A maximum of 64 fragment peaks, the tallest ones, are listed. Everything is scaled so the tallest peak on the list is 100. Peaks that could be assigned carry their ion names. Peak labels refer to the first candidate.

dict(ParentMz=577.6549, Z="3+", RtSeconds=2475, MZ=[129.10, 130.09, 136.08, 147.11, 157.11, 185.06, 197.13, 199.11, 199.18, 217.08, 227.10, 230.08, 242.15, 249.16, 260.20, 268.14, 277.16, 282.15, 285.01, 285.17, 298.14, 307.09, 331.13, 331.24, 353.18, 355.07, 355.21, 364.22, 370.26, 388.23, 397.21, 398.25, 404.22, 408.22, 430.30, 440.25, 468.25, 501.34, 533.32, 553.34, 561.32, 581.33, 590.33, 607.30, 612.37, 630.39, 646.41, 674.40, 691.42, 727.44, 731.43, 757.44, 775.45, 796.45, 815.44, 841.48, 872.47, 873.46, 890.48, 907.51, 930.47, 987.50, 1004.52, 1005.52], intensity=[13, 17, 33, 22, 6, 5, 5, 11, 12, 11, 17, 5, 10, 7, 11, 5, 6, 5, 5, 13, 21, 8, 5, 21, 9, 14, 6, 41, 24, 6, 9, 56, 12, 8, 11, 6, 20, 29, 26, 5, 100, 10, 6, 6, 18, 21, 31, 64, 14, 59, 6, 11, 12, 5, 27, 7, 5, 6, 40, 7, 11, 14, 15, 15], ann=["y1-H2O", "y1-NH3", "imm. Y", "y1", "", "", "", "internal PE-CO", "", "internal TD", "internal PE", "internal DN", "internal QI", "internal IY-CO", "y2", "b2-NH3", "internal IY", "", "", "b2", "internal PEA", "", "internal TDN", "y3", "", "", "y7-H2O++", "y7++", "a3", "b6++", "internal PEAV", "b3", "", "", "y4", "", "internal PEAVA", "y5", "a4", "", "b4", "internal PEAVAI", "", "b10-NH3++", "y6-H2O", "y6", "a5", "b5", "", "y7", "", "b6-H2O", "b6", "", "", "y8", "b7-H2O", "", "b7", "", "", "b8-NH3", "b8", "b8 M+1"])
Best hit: RQIYLTDNPEAVAIK
Posterior probability: 99%
Lower-ranked matches: none close
Chemical formula: C77H127N21O24
Protein match: DCC-interacting protein 13-beta (APPL2, Q8NEU8)
Protein's organism: Homo sapiens
Observed mass: 1729.943 Da

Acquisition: organism=Homo sapiens. Precursor fragmentation: HCD.